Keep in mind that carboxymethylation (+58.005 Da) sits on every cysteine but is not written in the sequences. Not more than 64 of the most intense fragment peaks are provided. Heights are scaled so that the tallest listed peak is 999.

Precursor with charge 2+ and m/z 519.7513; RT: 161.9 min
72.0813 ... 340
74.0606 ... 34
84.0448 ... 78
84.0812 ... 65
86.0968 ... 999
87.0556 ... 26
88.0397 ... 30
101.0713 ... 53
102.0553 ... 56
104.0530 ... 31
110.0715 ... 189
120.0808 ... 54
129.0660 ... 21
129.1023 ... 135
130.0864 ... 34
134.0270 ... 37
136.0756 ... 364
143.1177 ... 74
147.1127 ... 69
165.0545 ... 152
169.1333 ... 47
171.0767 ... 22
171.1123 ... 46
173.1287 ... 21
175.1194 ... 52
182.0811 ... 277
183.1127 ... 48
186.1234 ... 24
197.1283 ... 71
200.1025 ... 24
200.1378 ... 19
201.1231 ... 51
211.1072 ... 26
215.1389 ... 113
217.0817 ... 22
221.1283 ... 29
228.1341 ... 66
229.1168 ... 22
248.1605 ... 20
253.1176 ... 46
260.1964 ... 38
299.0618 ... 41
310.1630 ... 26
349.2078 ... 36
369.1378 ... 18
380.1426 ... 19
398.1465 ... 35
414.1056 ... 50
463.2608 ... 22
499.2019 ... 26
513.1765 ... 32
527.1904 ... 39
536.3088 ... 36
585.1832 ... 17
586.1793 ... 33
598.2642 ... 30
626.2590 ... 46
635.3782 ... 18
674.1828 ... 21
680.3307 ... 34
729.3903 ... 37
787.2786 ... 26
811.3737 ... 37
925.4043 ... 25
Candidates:
1. INMCGLTTK [99%]
Modified residues: only the fixed ones
Precursor mass error: -0.5 ppm
Share of listed intensity explained: 36%
Bond coverage: 6 of 8
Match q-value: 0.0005
Measured neutral mass: 1037.488 Da
Interpreted peaks:
mz,ion
86.0968,imm L/I
129.1023,y1-H2O
147.1127,y1
228.1341,b2
84.0812,imm K-NH3
811.3737,y7
349.2078,y3
74.0606,imm T
130.0864,y1-NH3
680.3307,y6
104.0530,imm M
87.0556,imm N
211.1072,b2-NH3
925.4043,y8
248.1605,y2
200.1378,a2

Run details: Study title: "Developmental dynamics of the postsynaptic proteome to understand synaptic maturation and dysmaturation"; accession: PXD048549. Species listed for the study: Callithrix jacchus and Mus musculus. Sample conditions: health: normal; time: adult; extract: postsynaptic density fraction. Proteolytic enzyme: trypsin. Mass spectrometer Q Exactive HF-X, fragmentation HCD.